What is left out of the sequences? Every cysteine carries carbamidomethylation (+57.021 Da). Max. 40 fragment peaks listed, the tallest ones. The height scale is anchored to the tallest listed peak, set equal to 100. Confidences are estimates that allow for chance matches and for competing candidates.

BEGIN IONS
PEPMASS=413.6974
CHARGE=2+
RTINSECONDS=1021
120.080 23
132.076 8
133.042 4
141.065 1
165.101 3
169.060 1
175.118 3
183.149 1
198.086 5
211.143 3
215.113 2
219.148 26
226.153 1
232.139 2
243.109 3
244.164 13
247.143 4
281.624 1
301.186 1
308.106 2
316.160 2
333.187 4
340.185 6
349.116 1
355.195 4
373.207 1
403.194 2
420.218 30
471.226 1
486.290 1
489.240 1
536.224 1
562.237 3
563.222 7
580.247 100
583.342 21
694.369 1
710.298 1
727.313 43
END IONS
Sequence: VFCSTGR
Confidence: 99%
Monoisotopic mass: 825.3803 Da
Error: -0.1 ppm
Matched intensity: 76%
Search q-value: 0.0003
Protein: Histone deacetylase complex subunit SAP18 (Bin1, Q9VEX9)
Residues: 30-36
Observed mass: 825.380 Da
Order taken from the database: none
Explained peaks: 120.080 -> imm. F; 133.042 -> imm. C(cam); 175.118 -> y1; 215.113 -> y2-NH3; 219.148 -> a2; 232.139 -> y2; 247.143 -> b2; 281.624 -> y5-H2O++; 308.106 -> internal-FC; 316.160 -> y3-NH3; 333.187 -> y3; 349.116 -> internal-CST; 403.194 -> y4-NH3; 420.218 -> y4; 562.237 -> y5-H2O; 563.222 -> y5-NH3; 580.247 -> y5; 727.313 -> y6

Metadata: In terms of species, the sample is from Drosophila melanogaster. Sample conditions: strain: S2 cells; material: nuclear extract; extract: immunoprecipitation eluate. The digest was prepared with trypsin. MS/MS acquired on Orbitrap Fusion Lumos.